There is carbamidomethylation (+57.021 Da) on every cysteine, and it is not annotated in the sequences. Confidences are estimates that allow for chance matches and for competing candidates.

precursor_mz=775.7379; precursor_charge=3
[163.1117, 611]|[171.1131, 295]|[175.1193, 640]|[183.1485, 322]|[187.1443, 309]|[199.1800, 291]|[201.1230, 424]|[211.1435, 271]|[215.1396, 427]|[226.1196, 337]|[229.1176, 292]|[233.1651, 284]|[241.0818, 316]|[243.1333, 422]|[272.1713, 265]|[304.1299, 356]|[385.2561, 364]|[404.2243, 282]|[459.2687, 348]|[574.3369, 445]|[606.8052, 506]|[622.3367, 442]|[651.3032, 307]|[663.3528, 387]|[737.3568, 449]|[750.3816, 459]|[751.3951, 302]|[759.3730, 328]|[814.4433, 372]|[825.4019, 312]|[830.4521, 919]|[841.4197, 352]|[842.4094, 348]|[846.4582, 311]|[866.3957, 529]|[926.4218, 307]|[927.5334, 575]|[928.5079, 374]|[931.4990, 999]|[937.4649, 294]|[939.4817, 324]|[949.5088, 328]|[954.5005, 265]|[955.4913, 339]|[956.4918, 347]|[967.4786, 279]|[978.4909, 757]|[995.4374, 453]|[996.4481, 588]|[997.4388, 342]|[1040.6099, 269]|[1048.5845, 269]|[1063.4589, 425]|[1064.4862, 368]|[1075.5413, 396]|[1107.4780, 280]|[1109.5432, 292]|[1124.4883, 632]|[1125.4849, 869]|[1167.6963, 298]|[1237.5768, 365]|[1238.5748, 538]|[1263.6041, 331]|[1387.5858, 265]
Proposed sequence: DLHADVVLDMATLTGAQGIATGR
ID confidence: 0.90
PTMs: none
Chemical formula: C98H165N29O34S
Precursor mass error: +5.3 ppm
Intensity explained: 24%
Bond coverage: 10 of 22
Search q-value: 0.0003
Protein match: Cytosol aminopeptidase domain-containing protein (pdam_00002430, A0A3M6USL0)
Position in protein: 300-322
Neutral mass: 2324.192 Da
Residues whose order the peaks leave open: D1-L2, H3-V6, L8-D9, A11-L13, G15-Q17, G18-I19, A20-G22
Peaks accounted for:
[163.1117, 611] "?"|[171.1131, 295] "?"|[175.1193, 640] "y1"|[183.1485, 322] "?"|[187.1443, 309] "?"|[199.1800, 291] "?"|[201.1230, 424] "a2"|[211.1435, 271] "?"|[215.1396, 427] "?"|[226.1196, 337] "?"|[229.1176, 292] "b2"|[233.1651, 284] "?"|[241.0818, 316] "?"|[243.1333, 422] "?"|[272.1713, 265] "?"|[304.1299, 356] "?"|[385.2561, 364] "?"|[404.2243, 282] "y4"|[459.2687, 348] "?"|[574.3369, 445] "y6"|[606.8052, 506] "?"|[622.3367, 442] "?"|[651.3032, 307] "b6"|[663.3528, 387] "?"|[737.3568, 449] "?"|[750.3816, 459] "b7"|[751.3951, 302] "?"|[759.3730, 328] "?"|[814.4433, 372] "?"|[825.4019, 312] "?"|[830.4521, 919] "y9"|[841.4197, 352] "?"|[842.4094, 348] "?"|[846.4582, 311] "?"|[866.3957, 529] "?"|[926.4218, 307] "?"|[927.5334, 575] "?"|[928.5079, 374] "?"|[931.4990, 999] "y10"|[937.4649, 294] "?"|[939.4817, 324] "?"|[949.5088, 328] "?"|[954.5005, 265] "?"|[955.4913, 339] "?"|[956.4918, 347] "?"|[967.4786, 279] "?"|[978.4909, 757] "b9"|[995.4374, 453] "?"|[996.4481, 588] "?"|[997.4388, 342] "?"|[1040.6099, 269] "?"|[1048.5845, 269] "?"|[1063.4589, 425] "?"|[1064.4862, 368] "?"|[1075.5413, 396] "?"|[1107.4780, 280] "?"|[1109.5432, 292] "b10"|[1124.4883, 632] "?"|[1125.4849, 869] "?"|[1167.6963, 298] "?"|[1237.5768, 365] "?"|[1238.5748, 538] "?"|[1263.6041, 331] "b12-H2O"|[1387.5858, 265] "?"

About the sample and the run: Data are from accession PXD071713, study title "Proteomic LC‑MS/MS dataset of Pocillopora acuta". The sample derives from Pocillopora acuta. Experimental condition: material: whole larvae (pool of 10); time: stage 4 settler. Peptides were produced with trypsin as the protease. Peptides were fragmented with HCD and the spectra were recorded on Q Exactive HF.